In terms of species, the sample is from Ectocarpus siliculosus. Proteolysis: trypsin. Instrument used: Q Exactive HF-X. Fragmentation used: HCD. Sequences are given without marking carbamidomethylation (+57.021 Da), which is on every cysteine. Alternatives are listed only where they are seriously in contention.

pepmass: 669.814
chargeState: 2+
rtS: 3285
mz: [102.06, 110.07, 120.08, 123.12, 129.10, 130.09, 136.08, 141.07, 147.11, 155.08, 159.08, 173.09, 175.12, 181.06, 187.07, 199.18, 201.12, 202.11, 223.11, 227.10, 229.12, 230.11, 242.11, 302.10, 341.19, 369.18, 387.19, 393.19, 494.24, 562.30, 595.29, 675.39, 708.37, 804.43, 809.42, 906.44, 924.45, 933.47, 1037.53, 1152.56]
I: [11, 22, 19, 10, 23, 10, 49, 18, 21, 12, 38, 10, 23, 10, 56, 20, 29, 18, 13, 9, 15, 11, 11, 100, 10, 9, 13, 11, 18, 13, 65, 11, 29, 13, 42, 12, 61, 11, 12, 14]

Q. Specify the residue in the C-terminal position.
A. That is arginine (R).

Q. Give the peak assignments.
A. imm. E (102.06) | a2 (159.08) | y1 (175.12) | b2 (187.07) | int(DL-CO) (201.12) | int(DL) (229.12) | b3 (302.10) | y3 (393.19) | y4 (494.24) | y5 (595.29) | y6 (708.37) | y7 (809.42) | y8-H2O (906.44) | y8 (924.45) | y9 (1037.53) | y10 (1152.56)

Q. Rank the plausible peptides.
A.
* GEDLDTITTSMR [0.99]

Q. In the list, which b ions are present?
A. b2 and b3.

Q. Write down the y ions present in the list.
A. y1, y3, y4, y5, y6, y7, y8, y9 and y10.